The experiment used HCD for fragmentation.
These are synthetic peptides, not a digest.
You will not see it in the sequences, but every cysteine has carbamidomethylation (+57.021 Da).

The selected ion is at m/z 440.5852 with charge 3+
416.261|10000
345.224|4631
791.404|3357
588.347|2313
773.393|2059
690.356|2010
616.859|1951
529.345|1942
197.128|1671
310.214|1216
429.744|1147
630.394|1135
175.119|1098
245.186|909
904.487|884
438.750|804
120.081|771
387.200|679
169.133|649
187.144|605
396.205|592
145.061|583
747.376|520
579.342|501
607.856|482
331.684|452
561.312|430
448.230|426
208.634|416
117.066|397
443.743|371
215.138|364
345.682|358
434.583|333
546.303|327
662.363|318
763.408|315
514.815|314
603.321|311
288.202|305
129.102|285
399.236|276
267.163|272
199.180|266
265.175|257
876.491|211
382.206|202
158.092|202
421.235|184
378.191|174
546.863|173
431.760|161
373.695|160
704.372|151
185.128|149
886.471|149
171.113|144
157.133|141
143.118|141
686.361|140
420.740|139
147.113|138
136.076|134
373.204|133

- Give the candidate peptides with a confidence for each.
  SGFRLETLAGLR [0.99]

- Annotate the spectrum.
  {"117.07": "a2", "120.08": "immonium F", "143.12": "internal-GL-28", "145.06": "b2", "157.13": "internal-LA-28", "158.09": "y1-17", "171.11": "internal-GL", "175.12": "y1", "185.13": "internal-LA", "187.14": "internal-TL-28", "197.13": "internal-TL-18", "208.63": "y4(2+)", "215.14": "internal-TL", "265.18": "y5(2+)", "288.20": "y2", "345.22": "y3", "345.68": "b6(2+)", "387.20": "b7-18(2+)", "396.21": "b7(2+)", "399.24": "y4-17", "416.26": "y4", "434.58": "p-18(3+)", "443.74": "b8-18(2+)", "448.23": "b4", "514.82": "y9(2+)", "529.35": "y5", "546.30": "internal-FRLE", "561.31": "b5", "579.34": "y10-18(2+)", "588.35": "y10(2+)", "607.86": "y11-18(2+)", "616.86": "y11(2+)", "630.39": "y6", "662.36": "a6", "690.36": "b6", "763.41": "a7", "773.39": "b7-18", "791.40": "b7", "876.49": "a8", "886.47": "b8-18", "904.49": "b8"}

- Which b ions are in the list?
  b2, b4, b5, b6, b7 and b8.

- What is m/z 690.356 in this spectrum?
  m/z: 690.356 | Ion: b6 | Description: the first 6 residues (SGFRLE), charge 1+

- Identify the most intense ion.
  The annotation at m/z 416.261 is y4, which stands for the last 4 residues (AGLR), charge 1+.